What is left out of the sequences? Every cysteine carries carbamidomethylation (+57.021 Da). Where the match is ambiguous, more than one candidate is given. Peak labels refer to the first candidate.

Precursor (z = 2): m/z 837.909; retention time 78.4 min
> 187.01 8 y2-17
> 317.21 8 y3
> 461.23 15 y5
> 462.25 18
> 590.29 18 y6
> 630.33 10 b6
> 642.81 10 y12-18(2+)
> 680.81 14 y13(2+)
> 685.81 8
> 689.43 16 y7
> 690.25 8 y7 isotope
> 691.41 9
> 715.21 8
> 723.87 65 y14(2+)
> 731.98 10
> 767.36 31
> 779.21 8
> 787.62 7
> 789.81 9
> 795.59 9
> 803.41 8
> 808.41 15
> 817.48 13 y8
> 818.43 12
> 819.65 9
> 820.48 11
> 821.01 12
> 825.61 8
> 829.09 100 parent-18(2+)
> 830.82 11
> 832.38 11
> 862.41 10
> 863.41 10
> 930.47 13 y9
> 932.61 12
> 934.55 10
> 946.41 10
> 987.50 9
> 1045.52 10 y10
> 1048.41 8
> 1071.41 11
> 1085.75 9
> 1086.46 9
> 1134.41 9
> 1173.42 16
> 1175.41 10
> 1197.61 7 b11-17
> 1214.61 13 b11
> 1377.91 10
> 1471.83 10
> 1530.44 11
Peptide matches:
* LDSGEQDLQVEGSIGK (99%)
Molecular formula: C69H115N19O29
Theoretical neutral mass: 1673.8108 Da
Share of listed intensity explained: 47%
Bonds covered: 9 of 15
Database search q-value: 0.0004
Species: Desulfococcus multivorans
Neutral mass: 1673.803 Da
Order taken from the database: L1-D2, G4-Q6, G12-S13, I14-K16

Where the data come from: The sample was prepared from Desulfococcus multivorans DSM 2059. Conditions of this sample: strain: 1be1 (DSM 2059); material: cells; extract: whole-cell lysate, tryptic digest (soluble proteins, shotgun). Digestion protease: trypsin. Note that the instrument was Bruker Daltonics amaZon series. Fragment masses are of low resolution, good to about 0.5 m/z.